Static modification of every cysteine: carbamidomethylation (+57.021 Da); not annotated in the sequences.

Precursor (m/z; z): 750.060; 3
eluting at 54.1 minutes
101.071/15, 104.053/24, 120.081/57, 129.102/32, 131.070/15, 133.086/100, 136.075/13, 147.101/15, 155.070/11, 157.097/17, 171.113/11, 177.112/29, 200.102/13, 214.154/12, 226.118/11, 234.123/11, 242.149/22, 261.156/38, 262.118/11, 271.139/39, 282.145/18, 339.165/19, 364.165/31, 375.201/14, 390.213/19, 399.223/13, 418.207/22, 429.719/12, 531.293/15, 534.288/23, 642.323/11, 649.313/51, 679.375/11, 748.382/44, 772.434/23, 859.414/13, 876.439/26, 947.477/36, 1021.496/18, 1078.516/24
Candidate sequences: {"GVNFIQIPTTVMAQVDSSVGGK": "very high, 99%"}
PTMs: none | Calculated monoisotopic mass: 2247.1569 Da | Backbone bonds with an ion: 12 of 21 | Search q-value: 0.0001 | Measured neutral mass: 2247.158 Da
Fragment annotation: 101.071: imm Q, 104.053: imm M, 120.081: imm F, 129.102: a2, 157.097: b2, 200.102: internal-AQ, 214.154: internal-IQ-28, 234.123: internal-NF-28, 242.149: internal-IQ, 261.156: y3, 262.118: internal-NF, 271.139: b3, 375.201: internal-NFI, 390.213: a4, 399.223: internal-PTTV, 418.207: b4, 429.719: y9-18(2+), 531.293: b5, 534.288: y6, 642.323: b6-17, 649.313: y7, 748.382: y8, 772.434: b7, 859.414: y9-17, 876.439: y9, 947.477: y10, 1078.516: y11

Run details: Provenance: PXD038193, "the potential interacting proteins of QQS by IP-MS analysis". The sample was obtained from Arabidopsis thaliana. Recorded for this sample: material: anthers; time: flower stage 12-15; genotype: QQS overexpression (35S:QQS-Flag); extract: anti-FLAG immunoprecipitation. Proteins were cut into peptides with trypsin. The peptide ions were fragmented by HCD; the mass spectrometer was LTQ.